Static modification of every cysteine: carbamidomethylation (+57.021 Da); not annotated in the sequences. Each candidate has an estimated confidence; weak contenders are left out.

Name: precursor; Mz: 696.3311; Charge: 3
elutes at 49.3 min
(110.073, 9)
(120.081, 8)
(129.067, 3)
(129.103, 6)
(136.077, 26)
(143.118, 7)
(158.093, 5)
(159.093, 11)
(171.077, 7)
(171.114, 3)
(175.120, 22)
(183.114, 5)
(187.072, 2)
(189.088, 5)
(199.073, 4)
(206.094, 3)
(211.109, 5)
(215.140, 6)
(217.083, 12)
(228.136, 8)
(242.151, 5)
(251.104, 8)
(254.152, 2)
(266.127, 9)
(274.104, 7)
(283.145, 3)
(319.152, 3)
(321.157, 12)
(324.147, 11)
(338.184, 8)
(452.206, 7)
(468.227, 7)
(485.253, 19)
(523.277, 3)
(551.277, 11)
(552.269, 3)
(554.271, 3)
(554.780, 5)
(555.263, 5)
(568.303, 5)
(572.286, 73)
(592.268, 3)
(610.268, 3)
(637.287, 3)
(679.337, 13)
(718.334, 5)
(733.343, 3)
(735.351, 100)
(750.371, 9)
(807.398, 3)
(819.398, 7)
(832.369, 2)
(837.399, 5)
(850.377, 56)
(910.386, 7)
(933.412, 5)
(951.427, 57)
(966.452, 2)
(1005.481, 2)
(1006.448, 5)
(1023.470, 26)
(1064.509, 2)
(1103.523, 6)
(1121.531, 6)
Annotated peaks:
y1 +R	175.12
y2 +Y	338.18
y3 +F	485.25
y4 +S	572.29
y5 +Y	735.35
y6 +D	850.38
y7 +T	951.43
y8 +L	1064.51
y9 +G	1121.53
b2 +LN	228.14
b4 +WH	551.28
b5 +Q	679.34
b6 +A	750.37
b7 +S	837.40
b8 +E	966.45
b9 +G	1023.47
y1-NH3	158.09
y2-NH3	321.16
y3-NH3	468.23
y4-H2O	554.27
y4-NH3	555.26
y6-H2O	832.37
y7-H2O	933.41
y9-H2O	1103.52
y9-H2O^2	552.27
b2-NH3	211.11
b6-NH3	733.34
b7-H2O	819.40
b9-NH3	1006.45
a4	523.28
internal-GL-CO	143.12
internal-GL	171.11
internal-EG	187.07
internal-SE-CO	189.09
internal-SE-H2O	199.07
internal-LT	215.14
internal-SE	217.08
internal-YS	251.10
internal-HQ	266.13
internal-SEG	274.10
internal-WH	324.15
internal-WHQ	452.21
Imm-H	110.07
Imm-F	120.08
Imm-Y	136.08
Imm-W	159.09
Suggested sequence: LNWHQASEGLTDYSFYR - very strong
Modified residues: none; Molecular formula: C95H131N25O29; Calculated monoisotopic mass: 2085.9545 Da; Share of listed intensity explained: 90%; Protein match: Izumo sperm-egg fusion protein 1 (IZUMO1, Q8IYV9); Protein positions: 184-200; Species: Homo sapiens; Residues whose order the peaks leave open: L1-N2, W3-H4

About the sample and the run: The analysed material came from Homo sapiens. Fragmentation | HCD.